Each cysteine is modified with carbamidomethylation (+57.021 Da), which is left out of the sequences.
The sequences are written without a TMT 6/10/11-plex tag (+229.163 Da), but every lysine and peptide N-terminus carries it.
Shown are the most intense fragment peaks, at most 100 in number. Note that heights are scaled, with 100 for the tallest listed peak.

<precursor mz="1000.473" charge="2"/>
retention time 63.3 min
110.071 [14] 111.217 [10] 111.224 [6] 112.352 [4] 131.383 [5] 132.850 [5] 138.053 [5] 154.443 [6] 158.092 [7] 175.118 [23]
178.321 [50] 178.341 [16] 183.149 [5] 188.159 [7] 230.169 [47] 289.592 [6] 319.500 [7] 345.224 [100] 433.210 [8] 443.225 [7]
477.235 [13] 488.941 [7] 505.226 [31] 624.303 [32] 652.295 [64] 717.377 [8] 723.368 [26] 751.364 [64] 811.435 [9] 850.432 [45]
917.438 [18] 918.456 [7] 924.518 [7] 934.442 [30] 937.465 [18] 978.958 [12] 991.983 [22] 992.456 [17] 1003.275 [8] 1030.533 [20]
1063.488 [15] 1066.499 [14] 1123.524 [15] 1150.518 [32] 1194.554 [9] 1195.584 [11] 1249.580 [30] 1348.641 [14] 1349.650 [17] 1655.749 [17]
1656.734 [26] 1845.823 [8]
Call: DCFVVSEGANTMDIGR
Estimated probability: 99%
Alternatives: nothing close
PTMs: only the fixed ones
Calculated mass: 1998.9342 Da
Share of listed intensity explained: 65%
Bonds covered: 10 of 15
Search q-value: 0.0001
Protein match: 2-hydroxyacyl-CoA lyase 1 (HACL1, Q9UJ83)
Species: Homo sapiens
Residues the ladder does not order: D1-C2, N10-D13, I14-G15
Fragment matches:
- y1-NH3, 158.092
- y1, 175.118
- cleaved tag, 230.169
- y3, 345.224
- y4-NH3, 443.225
- a2, 477.235
- b2, 505.226
- a3, 624.303
- b3, 652.295
- a4, 723.368
- b4, 751.364
- b5, 850.432
- y9, 934.442
- b6, 937.465
- y10, 1063.488
- b7, 1066.499
- b8, 1123.524
- y11, 1150.518
- b9, 1194.554
- y12, 1249.580
- y13, 1348.641
- y13 isotope, 1349.650

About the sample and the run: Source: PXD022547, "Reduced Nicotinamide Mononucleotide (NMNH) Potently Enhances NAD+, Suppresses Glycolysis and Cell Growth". In terms of species, the sample is from Homo sapiens. The sample: material: cultured cells. Proteolysis: trypsin. Measured on Orbitrap Fusion Lumos (HCD).